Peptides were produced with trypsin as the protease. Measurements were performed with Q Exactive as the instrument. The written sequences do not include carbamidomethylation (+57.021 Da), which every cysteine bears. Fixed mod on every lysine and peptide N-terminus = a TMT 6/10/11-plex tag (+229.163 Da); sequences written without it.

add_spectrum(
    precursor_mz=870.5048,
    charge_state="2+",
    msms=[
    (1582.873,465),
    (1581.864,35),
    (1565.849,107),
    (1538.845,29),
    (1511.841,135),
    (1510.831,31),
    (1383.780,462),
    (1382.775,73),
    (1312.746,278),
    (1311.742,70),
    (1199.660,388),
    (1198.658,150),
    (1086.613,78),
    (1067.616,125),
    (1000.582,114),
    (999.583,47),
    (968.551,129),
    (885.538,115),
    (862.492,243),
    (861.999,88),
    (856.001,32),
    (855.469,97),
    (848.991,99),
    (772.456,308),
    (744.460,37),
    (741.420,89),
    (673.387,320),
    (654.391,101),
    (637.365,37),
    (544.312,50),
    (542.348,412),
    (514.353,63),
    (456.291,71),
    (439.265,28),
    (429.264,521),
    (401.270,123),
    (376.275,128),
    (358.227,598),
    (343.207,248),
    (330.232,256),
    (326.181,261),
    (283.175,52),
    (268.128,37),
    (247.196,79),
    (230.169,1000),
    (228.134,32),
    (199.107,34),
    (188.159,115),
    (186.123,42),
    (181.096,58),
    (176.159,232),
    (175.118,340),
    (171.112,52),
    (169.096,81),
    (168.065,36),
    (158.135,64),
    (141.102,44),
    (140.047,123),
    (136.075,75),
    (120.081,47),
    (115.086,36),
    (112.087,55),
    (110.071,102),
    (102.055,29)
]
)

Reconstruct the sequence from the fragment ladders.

Given a precursor m/z of 870.5048 and a charge of 2+, the neutral mass equals 1738.995 Da.

We read the y series from the C-terminus, starting from water plus a proton (19.018):
y1 175.118: +156.100 = R
y3 343.207: +168.089 = maybe A + P; order not shown
y4 456.291: +113.084 = L/I
y6 654.391: +198.100 = maybe P + T; order not shown
y7 741.420: +87.029 = S
y8 855.469: +114.049 = N
y9 968.551: +113.082 = L/I
y10 1067.616: +99.065 = V
y11 1198.658: +131.042 = M
y12 1311.742: +113.084 = L/I
y13 1382.775: +71.033 = A
Step from the last y ion to MH+: 357.23 = Q with the terminal +229.16

From the N-terminus, the b series, with one proton (1.007) as its origin:
b1 358.227: +357.220 = Q with the terminal +229.16
b2 429.264: +71.037 = A
b3 542.348: +113.084 = L/I
b4 673.387: +131.039 = M
b5 772.456: +99.069 = V
b6 885.538: +113.082 = L/I
b7 999.583: +114.045 = N
b8 1086.613: +87.030 = S

Combined: QALMVLNS<gap 198.100>L<gap 168.089>R. These steps give only the mass of each gap. L stands for leucine or isoleucine, which have the same mass.

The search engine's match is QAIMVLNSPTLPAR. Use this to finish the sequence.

198.100 Da is PT, whose residues add up to 198.100.
168.089 Da is PA, whose residues add up to 168.090.
The whole peptide comes to 1738.997 Da, against 1738.995 measured.

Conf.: firm, 99%
Labelled peaks: imm R-NH3 at 112.087, internal PA-CO at 141.102, internal PA at 169.096, internal PT-CO at 171.112, y1+ at 175.118, internal PT-H2O at 181.096, internal PT at 199.107, internal LN at 228.134, cleaved tag at 230.169, y3-NH3+ at 326.181, a1+ at 330.232, y3+ at 343.207, b1+ at 358.227, a2+ at 401.270, b2+ at 429.264, y4-NH3+ at 439.265, y4+ at 456.291, a3+ at 514.353, b3+ at 542.348, y6-NH3+ at 637.365, y6+ at 654.391, b4+ at 673.387, y7+ at 741.420, a5+ at 744.460, b5+ at 772.456, y8+ at 855.469, b6+ at 885.538, y9+ at 968.551, b7+ at 999.583, y10+ at 1067.616, b8+ at 1086.613, y11+ at 1198.658, y12+ at 1311.742, y13+ at 1382.775